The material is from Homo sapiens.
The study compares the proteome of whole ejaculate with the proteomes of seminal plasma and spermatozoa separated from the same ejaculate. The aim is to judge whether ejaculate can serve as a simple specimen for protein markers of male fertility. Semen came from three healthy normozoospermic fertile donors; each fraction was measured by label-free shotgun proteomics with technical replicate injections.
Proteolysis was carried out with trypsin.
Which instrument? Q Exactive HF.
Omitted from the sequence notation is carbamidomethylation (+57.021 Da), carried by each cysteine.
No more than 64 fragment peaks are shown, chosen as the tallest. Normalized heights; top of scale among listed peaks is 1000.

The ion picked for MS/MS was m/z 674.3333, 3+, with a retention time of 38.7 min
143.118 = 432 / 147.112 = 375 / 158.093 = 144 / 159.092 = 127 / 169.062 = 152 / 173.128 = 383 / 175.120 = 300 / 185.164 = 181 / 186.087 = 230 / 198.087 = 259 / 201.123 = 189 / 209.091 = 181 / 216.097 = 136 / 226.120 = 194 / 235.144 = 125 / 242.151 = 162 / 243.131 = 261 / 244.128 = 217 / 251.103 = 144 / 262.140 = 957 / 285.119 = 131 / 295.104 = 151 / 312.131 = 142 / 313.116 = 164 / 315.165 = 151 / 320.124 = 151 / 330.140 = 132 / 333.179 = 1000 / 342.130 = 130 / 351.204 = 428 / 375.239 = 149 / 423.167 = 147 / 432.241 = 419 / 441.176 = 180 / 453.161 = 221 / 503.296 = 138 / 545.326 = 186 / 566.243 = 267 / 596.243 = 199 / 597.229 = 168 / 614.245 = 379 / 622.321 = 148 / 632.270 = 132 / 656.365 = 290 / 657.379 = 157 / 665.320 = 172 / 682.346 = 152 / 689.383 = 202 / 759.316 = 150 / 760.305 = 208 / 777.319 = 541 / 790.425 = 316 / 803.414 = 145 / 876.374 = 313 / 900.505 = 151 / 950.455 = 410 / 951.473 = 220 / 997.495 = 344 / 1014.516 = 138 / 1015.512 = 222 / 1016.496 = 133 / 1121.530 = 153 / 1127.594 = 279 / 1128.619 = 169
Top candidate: QGGSQSSYVLQTEELVAN(-17.03)K (75%)
Measured neutral mass: 2019.978 Da
Ions assigned: 777.319 (b8-H2O), 614.245 (b7-H2O), 147.112 (y1), 997.495 (y9-NH3), 876.374 (b9-H2O), 656.365 (y6), 1127.594 (y10), 186.087 (b2), 244.128 (y2), 226.120 (y2-H2O), 441.176 (b5-NH3), 313.116 (b4-NH3), 169.062 (b2-NH3), 315.165 (y3), 158.093 (a2), 312.131 (b4-H2O), 1014.516 (y9), 330.140 (b4), 632.270 (b7)